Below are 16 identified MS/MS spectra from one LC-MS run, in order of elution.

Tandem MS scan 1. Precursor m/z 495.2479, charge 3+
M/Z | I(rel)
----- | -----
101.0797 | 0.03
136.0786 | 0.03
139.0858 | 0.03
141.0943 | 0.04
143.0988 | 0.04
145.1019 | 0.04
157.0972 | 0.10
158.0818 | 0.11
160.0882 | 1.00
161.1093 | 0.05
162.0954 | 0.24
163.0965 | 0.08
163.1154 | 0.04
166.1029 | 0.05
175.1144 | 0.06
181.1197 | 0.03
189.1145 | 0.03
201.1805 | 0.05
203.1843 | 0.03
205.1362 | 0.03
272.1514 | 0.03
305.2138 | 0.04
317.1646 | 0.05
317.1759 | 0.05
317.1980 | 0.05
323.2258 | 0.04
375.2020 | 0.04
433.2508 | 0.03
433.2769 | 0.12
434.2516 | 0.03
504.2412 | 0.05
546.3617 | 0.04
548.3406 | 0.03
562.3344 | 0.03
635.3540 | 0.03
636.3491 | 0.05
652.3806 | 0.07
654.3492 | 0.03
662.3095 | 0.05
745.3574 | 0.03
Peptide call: [iTRAQ8plex]-QLEM[Oxidation]SAEAER
Estimated confidence: 0.90
Precursor mass error: -4.9 ppm
Share of listed intensity explained: 12%
Taxon: Mus musculus
Annotated peaks: 375.2020 y3, 504.2412 y4, 662.3095 y6, 433.2769 b1, 546.3617 b2, 745.3574 y7-CH4SO, 305.2138 whole tag

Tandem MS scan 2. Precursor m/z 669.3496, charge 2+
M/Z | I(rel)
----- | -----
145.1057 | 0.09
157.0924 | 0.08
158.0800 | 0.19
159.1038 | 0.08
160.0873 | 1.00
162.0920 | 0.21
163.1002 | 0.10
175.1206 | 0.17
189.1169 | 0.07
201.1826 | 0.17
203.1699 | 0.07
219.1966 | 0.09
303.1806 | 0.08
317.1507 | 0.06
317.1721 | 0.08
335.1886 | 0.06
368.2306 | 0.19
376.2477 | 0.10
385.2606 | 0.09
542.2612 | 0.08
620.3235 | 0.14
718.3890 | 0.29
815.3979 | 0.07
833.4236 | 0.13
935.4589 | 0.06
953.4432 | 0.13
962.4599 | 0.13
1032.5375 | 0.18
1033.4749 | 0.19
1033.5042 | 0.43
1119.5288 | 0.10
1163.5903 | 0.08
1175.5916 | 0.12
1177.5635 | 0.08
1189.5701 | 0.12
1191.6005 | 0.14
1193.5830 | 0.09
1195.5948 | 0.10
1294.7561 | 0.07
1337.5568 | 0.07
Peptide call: [iTRAQ8plex]-AEDTTMPIR
Estimated confidence: 0.99
Precursor mass error: -8.7 ppm
Share of listed intensity explained: 28%
Taxon: Mus musculus
Annotated peaks: 175.1206 y1, 385.2606 y3, 718.3890 y6, 833.4236 y7, 962.4599 y8, 376.2477 b1, 620.3235 b3, 953.4432 b6, 1163.5903 b8, 368.2306 y3-NH3, 815.3979 y7-H2O, 935.4589 b6-H2O

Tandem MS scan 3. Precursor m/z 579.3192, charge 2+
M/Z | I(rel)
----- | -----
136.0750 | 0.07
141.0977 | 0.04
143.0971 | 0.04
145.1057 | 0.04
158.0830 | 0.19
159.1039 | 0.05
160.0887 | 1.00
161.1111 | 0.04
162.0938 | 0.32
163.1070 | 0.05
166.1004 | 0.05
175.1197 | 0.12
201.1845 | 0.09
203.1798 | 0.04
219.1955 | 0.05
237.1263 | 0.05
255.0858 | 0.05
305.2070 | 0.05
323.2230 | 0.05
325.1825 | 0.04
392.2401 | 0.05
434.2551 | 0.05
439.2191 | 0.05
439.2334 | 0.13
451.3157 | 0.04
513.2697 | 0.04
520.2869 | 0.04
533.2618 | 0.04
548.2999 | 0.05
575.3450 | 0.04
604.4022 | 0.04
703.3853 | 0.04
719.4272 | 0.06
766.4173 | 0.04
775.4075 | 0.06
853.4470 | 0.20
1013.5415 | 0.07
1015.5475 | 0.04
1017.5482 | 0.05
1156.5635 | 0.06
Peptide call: [iTRAQ8plex]-SLVDTYR
Estimated confidence: 0.90
Precursor mass error: -13.5 ppm
Share of listed intensity explained: 13%
Taxon: Mus musculus
Annotated peaks: 175.1197 y1, 439.2334 y3, 766.4173 y6, 604.4022 b3, 719.4272 b4, 136.0750 imm Y

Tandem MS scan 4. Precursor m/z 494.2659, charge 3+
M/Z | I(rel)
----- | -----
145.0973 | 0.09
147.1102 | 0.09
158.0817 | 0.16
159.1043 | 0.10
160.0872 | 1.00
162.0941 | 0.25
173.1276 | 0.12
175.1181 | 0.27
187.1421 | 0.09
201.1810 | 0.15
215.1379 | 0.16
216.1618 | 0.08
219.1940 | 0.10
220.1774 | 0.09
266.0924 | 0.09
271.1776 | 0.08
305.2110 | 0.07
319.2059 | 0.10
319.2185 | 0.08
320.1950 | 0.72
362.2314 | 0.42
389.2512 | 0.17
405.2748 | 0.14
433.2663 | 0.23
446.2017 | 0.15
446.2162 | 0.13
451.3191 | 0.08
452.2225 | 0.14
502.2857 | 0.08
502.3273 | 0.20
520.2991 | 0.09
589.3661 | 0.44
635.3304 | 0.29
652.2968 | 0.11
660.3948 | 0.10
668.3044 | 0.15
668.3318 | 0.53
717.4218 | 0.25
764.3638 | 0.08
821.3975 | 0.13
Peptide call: [iTRAQ8plex]-GASDEGASLTLR
Estimated confidence: 0.99
Precursor mass error: -5.2 ppm
Share of listed intensity explained: 39%
Taxon: Mus musculus
Annotated peaks: 175.1181 y1, 389.2512 y3, 502.3273 y4, 589.3661 y5, 660.3948 y6, 717.4218 y7, 362.2314 b1, 433.2663 b2, 520.2991 b3, 635.3304 b4, 764.3638 b5, 821.3975 b6, 271.1776 y2-NH3, 502.2857 b3-H2O, 405.2748 a2, 305.2110 whole tag

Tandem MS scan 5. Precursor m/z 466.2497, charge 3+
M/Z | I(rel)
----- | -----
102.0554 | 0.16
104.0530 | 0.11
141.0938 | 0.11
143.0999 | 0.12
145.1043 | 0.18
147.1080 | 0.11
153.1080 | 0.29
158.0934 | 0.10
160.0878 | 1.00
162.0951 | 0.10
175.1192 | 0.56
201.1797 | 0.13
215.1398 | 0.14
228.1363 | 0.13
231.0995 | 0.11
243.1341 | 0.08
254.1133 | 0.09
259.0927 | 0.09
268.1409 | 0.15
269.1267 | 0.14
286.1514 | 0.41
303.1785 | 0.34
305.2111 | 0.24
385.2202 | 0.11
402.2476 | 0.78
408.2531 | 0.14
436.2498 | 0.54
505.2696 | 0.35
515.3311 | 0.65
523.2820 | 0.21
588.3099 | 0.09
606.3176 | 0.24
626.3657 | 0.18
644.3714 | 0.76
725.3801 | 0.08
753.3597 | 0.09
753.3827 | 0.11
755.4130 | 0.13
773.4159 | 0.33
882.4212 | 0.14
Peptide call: [iTRAQ8plex]-MSTEEIVQR
Estimated confidence: 0.99
Precursor mass error: -4.4 ppm
Share of listed intensity explained: 74%
Taxon: Mus musculus
Annotated peaks: 175.1192 y1, 303.1785 y2, 402.2476 y3, 515.3311 y4, 644.3714 y5, 773.4159 y6, 436.2498 b1, 523.2820 b2, 753.3827 b4, 882.4212 b5, 158.0934 y1-NH3, 286.1514 y2-NH3, 385.2202 y3-NH3, 626.3657 y5-H2O, 755.4130 y6-H2O, 505.2696 b2-H2O, 606.3176 b3-H2O, 408.2531 a1, 725.3801 a4, 215.1398 internal EI-CO, 228.1363 internal VQ, 231.0995 internal TE, 243.1341 internal EI, 259.0927 internal EE, 102.0554 imm E, 104.0530 imm M, 305.2111 whole tag

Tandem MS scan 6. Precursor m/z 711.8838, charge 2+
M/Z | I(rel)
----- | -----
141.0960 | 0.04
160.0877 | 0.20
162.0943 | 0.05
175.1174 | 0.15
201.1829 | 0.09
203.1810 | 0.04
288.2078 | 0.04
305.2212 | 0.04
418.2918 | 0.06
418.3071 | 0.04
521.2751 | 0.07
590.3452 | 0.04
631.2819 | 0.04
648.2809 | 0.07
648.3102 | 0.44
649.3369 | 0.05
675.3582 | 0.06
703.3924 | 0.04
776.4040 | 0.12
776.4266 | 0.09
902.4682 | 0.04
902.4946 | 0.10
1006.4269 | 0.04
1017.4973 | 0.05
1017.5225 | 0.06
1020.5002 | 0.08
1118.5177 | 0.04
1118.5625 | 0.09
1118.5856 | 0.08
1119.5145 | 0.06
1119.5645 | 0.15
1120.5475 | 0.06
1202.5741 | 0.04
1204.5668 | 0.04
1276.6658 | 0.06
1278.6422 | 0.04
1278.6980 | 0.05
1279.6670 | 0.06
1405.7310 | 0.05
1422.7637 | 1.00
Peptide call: [iTRAQ8plex]-TDQVC[Carbamidomethyl]INLR
Estimated confidence: 0.90
Precursor mass error: -5.1 ppm
Share of listed intensity explained: 39%
Taxon: Mus musculus
Annotated peaks: 175.1174 y1, 288.2078 y2, 675.3582 y5, 902.4946 y7, 1017.5225 y8, 649.3369 b3, 1118.5625 b7-NH3, 1422.7637 parent

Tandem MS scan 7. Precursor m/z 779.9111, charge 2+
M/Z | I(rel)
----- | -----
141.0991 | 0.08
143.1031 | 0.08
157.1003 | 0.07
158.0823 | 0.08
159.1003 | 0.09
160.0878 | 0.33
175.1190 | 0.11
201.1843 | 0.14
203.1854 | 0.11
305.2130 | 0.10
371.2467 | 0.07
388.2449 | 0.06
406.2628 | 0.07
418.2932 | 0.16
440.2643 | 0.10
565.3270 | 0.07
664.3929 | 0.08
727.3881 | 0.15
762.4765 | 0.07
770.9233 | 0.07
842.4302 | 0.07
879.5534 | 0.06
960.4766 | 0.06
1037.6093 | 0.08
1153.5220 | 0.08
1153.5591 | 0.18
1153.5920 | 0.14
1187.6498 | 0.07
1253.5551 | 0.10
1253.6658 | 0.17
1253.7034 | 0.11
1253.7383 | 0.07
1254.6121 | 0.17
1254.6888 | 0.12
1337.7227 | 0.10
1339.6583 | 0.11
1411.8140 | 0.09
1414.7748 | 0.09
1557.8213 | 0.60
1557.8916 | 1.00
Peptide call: [iTRAQ8plex]-TPVDDWTPPAR
Estimated confidence: 0.90
Precursor mass error: -1.1 ppm
Share of listed intensity explained: 14%
Taxon: Mus musculus
Annotated peaks: 175.1190 y1, 440.2643 y4, 727.3881 y6, 842.4302 y7, 1153.5591 y10, 406.2628 b1, 305.2130 whole tag

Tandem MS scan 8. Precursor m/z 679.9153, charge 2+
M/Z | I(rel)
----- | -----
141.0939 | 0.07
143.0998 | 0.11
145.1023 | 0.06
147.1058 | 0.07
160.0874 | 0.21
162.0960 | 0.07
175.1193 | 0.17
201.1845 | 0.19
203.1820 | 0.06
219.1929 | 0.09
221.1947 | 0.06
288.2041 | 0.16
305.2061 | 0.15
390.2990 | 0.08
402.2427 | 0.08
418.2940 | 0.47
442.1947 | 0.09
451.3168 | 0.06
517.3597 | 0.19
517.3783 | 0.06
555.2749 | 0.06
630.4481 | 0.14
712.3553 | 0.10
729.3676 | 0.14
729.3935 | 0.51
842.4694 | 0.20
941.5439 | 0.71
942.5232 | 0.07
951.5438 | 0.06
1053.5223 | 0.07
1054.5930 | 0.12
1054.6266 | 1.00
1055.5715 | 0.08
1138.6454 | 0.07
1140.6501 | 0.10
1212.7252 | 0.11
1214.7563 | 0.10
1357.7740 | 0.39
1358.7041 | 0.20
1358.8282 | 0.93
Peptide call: [iTRAQ8plex]-IVIPTENIR
Estimated confidence: 0.99
Precursor mass error: -5.6 ppm
Share of listed intensity explained: 52%
Taxon: Mus musculus
Annotated peaks: 175.1193 y1, 288.2041 y2, 402.2427 y3, 729.3935 y6, 842.4694 y7, 941.5439 y8, 418.2940 b1, 517.3597 b2, 630.4481 b3, 712.3553 y6-NH3, 1054.5930 b7-NH3, 390.2990 a1, 1358.8282 parent, 442.1947 internal PTEN, 555.2749 internal PTENI

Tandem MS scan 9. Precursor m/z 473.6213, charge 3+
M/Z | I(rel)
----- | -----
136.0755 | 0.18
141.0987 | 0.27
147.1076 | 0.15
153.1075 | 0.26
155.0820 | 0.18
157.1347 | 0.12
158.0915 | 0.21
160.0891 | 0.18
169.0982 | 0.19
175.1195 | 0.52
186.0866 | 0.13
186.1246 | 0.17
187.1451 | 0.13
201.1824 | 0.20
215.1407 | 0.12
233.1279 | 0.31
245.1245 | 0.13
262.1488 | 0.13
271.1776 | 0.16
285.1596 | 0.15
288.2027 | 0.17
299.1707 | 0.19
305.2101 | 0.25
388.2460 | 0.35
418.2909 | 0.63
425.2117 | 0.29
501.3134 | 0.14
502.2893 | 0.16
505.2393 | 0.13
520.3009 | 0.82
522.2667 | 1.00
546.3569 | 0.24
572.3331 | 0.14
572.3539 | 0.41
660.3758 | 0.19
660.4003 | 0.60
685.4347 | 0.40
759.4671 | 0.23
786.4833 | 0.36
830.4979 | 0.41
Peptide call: [iTRAQ8plex]-TNITLANVIR
Estimated confidence: 0.99
Precursor mass error: -9.8 ppm
Share of listed intensity explained: 38%
Taxon: Mus musculus
Annotated peaks: 175.1195 y1, 288.2027 y2, 501.3134 y4, 572.3539 y5, 685.4347 y6, 786.4833 y7, 520.3009 b2, 158.0915 y1-NH3, 271.1776 y2-NH3, 502.2893 b2-H2O, 830.4979 b5-NH3, 299.1707 internal LAN, 305.2101 whole tag

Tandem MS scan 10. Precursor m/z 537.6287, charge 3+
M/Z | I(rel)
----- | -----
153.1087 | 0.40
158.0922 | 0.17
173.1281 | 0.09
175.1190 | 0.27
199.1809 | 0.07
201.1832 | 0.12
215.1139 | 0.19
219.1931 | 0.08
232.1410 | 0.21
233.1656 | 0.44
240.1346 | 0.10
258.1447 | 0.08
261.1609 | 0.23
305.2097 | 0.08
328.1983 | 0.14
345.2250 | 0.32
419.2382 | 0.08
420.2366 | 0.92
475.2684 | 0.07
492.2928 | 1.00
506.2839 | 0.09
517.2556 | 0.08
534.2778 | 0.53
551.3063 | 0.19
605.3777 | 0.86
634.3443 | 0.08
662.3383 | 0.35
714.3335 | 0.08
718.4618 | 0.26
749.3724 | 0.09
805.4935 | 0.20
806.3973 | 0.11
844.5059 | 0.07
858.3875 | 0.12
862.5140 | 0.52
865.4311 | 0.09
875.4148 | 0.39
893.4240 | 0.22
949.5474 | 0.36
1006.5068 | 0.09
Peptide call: [iTRAQ8plex]-DNQSGSLLFIGR
Estimated confidence: 0.99
Precursor mass error: -5.5 ppm
Share of listed intensity explained: 86%
Taxon: Mus musculus
Annotated peaks: 175.1190 y1, 232.1410 y2, 345.2250 y3, 492.2928 y4, 605.3777 y5, 718.4618 y6, 805.4935 y7, 862.5140 y8, 949.5474 y9, 420.2366 b1, 534.2778 b2, 662.3383 b3, 749.3724 b4, 806.3973 b5, 893.4240 b6, 1006.5068 b7, 158.0922 y1-NH3, 215.1139 y2-NH3, 328.1983 y3-NH3, 844.5059 y8-H2O, 517.2556 b2-NH3, 875.4148 b6-H2O, 506.2839 a2, 634.3443 a3, 865.4311 a6, 233.1656 internal LF-CO, 240.1346 internal GSL-H2O, 258.1447 internal GSL, 261.1609 internal LF

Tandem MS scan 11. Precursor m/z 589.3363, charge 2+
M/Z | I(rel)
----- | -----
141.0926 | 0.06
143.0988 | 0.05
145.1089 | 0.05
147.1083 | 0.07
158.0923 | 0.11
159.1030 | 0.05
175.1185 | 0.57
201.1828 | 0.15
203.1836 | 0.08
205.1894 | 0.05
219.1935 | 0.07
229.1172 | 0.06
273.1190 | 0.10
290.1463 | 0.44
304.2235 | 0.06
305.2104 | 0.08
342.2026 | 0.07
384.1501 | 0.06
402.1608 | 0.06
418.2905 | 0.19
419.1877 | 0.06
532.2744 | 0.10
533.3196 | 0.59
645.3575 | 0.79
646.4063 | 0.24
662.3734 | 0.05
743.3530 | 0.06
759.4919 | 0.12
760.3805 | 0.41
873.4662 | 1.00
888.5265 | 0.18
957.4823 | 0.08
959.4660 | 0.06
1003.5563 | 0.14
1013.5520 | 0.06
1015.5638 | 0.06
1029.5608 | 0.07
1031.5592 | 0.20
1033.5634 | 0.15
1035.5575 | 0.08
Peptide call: [iTRAQ8plex]-LDLLEDR
Estimated confidence: 0.99
Precursor mass error: -6.5 ppm
Share of listed intensity explained: 63%
Taxon: Mus musculus
Annotated peaks: 175.1185 y1, 290.1463 y2, 419.1877 y3, 532.2744 y4, 645.3575 y5, 760.3805 y6, 418.2905 b1, 533.3196 b2, 646.4063 b3, 759.4919 b4, 888.5265 b5, 1003.5563 b6, 158.0923 y1-NH3, 273.1190 y2-NH3, 402.1608 y3-NH3, 743.3530 y6-NH3, 229.1172 internal DL, 342.2026 internal DLL, 305.2104 whole tag

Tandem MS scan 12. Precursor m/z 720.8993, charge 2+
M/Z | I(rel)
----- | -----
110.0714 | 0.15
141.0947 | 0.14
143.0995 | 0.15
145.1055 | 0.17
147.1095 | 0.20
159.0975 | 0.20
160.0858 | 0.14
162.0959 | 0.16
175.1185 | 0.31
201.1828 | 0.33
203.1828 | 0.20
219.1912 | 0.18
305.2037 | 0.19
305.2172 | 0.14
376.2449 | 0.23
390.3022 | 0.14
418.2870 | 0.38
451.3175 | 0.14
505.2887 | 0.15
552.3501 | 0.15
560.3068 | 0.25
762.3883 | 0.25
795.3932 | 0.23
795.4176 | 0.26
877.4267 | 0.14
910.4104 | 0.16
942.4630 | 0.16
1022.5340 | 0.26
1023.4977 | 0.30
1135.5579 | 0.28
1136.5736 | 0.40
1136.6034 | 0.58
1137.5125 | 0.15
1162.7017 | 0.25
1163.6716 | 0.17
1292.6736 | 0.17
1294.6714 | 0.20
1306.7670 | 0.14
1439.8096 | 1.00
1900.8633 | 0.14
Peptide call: [iTRAQ8plex]-LLDLYASGER
Estimated confidence: 0.90
Precursor mass error: -6.0 ppm
Share of listed intensity explained: 12%
Taxon: Mus musculus
Annotated peaks: 175.1185 y1, 795.3932 y7, 910.4104 y8, 1023.4977 y9, 390.3022 a1

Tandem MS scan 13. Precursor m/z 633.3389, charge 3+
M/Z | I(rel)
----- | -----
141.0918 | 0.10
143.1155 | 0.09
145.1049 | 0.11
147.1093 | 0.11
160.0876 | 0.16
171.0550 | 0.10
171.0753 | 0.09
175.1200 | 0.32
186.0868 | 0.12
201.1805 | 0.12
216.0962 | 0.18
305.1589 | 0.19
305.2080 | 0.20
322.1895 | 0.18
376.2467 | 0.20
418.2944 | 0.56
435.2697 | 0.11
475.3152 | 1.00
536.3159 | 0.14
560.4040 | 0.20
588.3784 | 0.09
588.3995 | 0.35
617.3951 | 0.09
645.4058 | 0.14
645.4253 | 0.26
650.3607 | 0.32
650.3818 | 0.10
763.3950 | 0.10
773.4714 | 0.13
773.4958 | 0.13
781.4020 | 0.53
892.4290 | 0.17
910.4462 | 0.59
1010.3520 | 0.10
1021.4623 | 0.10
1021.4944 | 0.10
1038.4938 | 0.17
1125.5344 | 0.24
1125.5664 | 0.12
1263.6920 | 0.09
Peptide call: [iTRAQ8plex]-LGIGQSQEMNTLFR
Estimated confidence: 0.99
Precursor mass error: -4.5 ppm
Share of listed intensity explained: 73%
Annotated peaks: 175.1200 y1, 322.1895 y2, 435.2697 y3, 536.3159 y4, 650.3607 y5, 781.4020 y6, 910.4462 y7, 1038.4938 y8, 1125.5344 y9, 418.2944 b1, 475.3152 b2, 588.3995 b3, 645.4253 b4, 773.4714 b5, 305.1589 y2-NH3, 763.3950 y6-H2O, 892.4290 y7-H2O, 1021.4623 y8-NH3, 560.4040 a3, 186.0868 internal GQ, 216.0962 internal QS

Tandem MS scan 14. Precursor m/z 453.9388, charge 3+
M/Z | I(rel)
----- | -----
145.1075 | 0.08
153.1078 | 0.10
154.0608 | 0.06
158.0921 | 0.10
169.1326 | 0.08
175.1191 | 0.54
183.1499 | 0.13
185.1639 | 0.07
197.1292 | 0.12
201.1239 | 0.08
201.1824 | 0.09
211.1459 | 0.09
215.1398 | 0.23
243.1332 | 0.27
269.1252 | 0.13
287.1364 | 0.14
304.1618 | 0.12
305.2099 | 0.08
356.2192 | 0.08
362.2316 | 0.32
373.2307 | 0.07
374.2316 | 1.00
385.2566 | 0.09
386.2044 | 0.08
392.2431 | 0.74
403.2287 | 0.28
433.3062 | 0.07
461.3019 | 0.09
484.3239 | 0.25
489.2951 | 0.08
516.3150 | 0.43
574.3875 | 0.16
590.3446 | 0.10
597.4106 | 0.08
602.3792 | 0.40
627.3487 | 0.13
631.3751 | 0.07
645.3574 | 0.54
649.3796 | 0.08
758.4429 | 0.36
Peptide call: [iTRAQ8plex]-SPLLEIVER
Estimated confidence: 0.99
Precursor mass error: -9.6 ppm
Share of listed intensity explained: 62%
Taxon: Mus musculus
Annotated peaks: 175.1191 y1, 304.1618 y2, 403.2287 y3, 516.3150 y4, 645.3574 y5, 758.4429 y6, 392.2431 b1, 489.2951 b2, 602.3792 b3, 158.0921 y1-NH3, 287.1364 y2-NH3, 386.2044 y3-NH3, 627.3487 y5-H2O, 461.3019 a2, 574.3875 a3, 183.1499 internal PL-CO, 211.1459 internal PL, 215.1398 internal LE-CO, 243.1332 internal LE, 356.2192 internal LLE

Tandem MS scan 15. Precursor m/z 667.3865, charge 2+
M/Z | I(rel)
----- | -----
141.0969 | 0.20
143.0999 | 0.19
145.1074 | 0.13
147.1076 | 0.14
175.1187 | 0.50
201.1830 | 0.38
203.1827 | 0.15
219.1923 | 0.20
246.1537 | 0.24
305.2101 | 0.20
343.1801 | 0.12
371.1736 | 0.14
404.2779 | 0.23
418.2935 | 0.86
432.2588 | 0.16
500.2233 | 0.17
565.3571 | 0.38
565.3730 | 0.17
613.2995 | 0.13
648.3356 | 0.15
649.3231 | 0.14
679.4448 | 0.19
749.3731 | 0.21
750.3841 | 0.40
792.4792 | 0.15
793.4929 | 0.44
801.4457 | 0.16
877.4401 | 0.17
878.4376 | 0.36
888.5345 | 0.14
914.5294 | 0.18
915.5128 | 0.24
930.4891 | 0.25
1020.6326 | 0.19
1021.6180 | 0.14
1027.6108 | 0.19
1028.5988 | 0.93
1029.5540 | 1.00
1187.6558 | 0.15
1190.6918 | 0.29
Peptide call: [iTRAQ8plex]-VEELLAEAR
Estimated confidence: 0.90
Precursor mass error: +2.1 ppm
Share of listed intensity explained: 16%
Taxon: Mus musculus
Annotated peaks: 175.1187 y1, 246.1537 y2, 801.4457 y7, 930.4891 y8, 404.2779 b1, 888.5345 b5, 305.2101 whole tag

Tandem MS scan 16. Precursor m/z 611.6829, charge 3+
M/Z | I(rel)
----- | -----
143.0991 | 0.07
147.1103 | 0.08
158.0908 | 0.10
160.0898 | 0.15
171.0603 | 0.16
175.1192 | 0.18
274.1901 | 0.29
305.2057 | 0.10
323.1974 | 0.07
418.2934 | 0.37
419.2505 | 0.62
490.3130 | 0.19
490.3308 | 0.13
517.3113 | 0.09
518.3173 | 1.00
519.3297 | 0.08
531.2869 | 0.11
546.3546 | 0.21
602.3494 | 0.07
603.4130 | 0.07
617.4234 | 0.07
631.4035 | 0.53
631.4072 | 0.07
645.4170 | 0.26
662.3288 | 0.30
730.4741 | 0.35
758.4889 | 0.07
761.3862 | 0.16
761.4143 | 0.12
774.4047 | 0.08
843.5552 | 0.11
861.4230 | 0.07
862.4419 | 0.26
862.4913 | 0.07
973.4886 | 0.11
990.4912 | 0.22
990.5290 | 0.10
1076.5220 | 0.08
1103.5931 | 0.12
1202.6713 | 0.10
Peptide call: [iTRAQ8plex]-NVIVLQTVMQEVR
Estimated confidence: 0.90
Precursor mass error: -12.4 ppm
Share of listed intensity explained: 58%
Taxon: Mus musculus
Annotated peaks: 175.1192 y1, 274.1901 y2, 531.2869 y4, 662.3288 y5, 761.3862 y6, 862.4419 y7, 990.4912 y8, 1103.5931 y9, 1202.6713 y10, 419.2505 b1, 518.3173 b2, 631.4072 b3, 730.4741 b4, 843.5552 b5, 158.0908 y1-NH3, 973.4886 y8-NH3, 490.3308 a2, 603.4130 a3

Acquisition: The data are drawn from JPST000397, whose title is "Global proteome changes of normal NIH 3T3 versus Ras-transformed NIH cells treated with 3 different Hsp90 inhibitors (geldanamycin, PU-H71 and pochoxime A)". This one is from Mus musculus. Sample conditions: material: cultured fibroblast cells; time: 24 h treatment; medium: DMEM with 10% fetal bovine serum; mixed in run: normal NIH-3T3 and Ras-transformed NIH-3T3 cells treated with vehicle (DMSO), geldanamycin, PU-H71 or pochoxime A. The protease used was trypsin. Acquisition instrument: TripleTOF 5600.